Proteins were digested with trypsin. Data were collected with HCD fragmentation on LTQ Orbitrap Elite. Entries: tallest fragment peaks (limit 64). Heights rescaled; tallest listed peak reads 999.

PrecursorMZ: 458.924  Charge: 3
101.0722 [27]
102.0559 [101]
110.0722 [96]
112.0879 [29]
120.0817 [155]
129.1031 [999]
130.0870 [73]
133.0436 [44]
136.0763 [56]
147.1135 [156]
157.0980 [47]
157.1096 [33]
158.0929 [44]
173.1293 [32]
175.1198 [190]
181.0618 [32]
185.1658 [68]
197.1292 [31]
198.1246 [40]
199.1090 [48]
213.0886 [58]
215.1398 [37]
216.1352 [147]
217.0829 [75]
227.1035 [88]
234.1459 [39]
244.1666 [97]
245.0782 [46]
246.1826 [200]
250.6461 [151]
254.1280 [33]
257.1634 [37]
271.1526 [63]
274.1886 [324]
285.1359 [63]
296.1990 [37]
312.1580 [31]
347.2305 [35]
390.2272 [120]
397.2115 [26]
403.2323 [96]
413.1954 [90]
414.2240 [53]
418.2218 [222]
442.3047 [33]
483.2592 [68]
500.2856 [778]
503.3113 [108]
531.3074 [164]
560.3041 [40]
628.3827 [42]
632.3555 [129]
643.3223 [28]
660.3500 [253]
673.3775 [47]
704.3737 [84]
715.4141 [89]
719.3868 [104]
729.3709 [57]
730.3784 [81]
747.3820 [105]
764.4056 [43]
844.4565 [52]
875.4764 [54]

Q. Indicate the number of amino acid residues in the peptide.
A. Residue count: 11.

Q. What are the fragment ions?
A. {"y1 +R": 175.12, "y2 +V": 274.19, "y3 +E": 403.23, "y4 +P": 500.29, "y4^2": 250.65, "y5 +K": 628.38, "y6 +S": 715.41, "y7 +E": 844.46, "b2 +RN": 271.15, "b3 +F": 418.22, "b4 +I": 531.31, "b5 +E": 660.35, "b6 +S": 747.38, "b7 +K": 875.48, "y1-H2O": 157.11, "y1-NH3": 158.09, "y2-NH3": 257.16, "y4-NH3": 483.26, "b2-NH3": 254.13, "b5-NH3": 643.32, "b6-H2O": 729.37, "a3": 390.23, "a4": 503.31, "a5": 632.36, "a6": 719.39, "internal SK-H2O": 198.12, "internal PE-CO": 199.11, "internal SK": 216.14, "internal ES": 217.08, "internal PE": 227.10, "E immonium": 102.06, "R-NH3 immonium": 112.09, "F immonium": 120.08}

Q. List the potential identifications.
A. RNFIESKPEVR
Match confidence: 0.99

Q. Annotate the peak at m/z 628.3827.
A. The ion y5 accounts for m/z 628.3827: the last 5 residues (KPEVR), charge 1+.

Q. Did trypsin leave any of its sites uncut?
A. Cleavage did not occur after R1; the total is 1.

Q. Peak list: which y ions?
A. y1, y2, y3, y4, y5, y6 and y7.